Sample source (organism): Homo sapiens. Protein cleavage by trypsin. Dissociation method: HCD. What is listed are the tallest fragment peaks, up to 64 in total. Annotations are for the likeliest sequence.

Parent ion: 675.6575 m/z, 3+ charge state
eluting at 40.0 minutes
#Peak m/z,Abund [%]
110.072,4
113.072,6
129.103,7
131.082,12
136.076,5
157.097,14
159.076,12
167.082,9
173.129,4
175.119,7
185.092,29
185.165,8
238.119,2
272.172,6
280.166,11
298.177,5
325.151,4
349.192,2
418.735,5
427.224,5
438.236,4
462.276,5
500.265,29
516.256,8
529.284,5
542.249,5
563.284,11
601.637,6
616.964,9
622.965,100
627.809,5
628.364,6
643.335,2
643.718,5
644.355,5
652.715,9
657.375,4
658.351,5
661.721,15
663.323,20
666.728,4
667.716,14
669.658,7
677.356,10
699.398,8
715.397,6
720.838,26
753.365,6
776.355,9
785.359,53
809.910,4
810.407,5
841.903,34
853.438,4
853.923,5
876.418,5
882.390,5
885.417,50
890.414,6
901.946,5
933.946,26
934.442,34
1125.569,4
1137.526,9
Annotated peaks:
110.072 → imm. H
131.082 → a2
157.097 → int PS-28
159.076 → b2
167.082 → int PS-18
175.119 → y1
185.092 → int PS
238.119 → b3-18
272.172 → y2
280.166 → int PSI-18
298.177 → int PSI
325.151 → b4-18
438.236 → b5-18
516.256 → y4
542.249 → int PSIED
563.284 → y9(2+)
622.965 → y16(3+)
627.809 → y10(2+)
644.355 → y5
663.323 → y11(2+)
669.658 → precursor-18(3+)
715.397 → y6
720.838 → y12(2+)
753.365 → y13-64(2+)
776.355 → y13-18(2+)
785.359 → y13(2+)
841.903 → y14(2+)
876.418 → y15-18(2+)
882.390 → b9-18
885.417 → y15(2+)
901.946 → y16-64(2+)
933.946 → y16(2+)
934.442 → y16(2+) iso1
1125.569 → y9
Putative peptide: GTPSIEDAESWHAKPM[Oxidation]PR
Probability: 95%
Lower-ranked matches: none in contention
Mods: oxidation on M16 | Elemental formula: C87H133N25O29S | Intensity explained: 72% | Bonds covered: 13 of 17 | Source protein: Transketolase-like protein 1 (TKTL1, P51854) | Residues: 221-238 | Species: Homo sapiens | Neutral mass: 2023.951 Da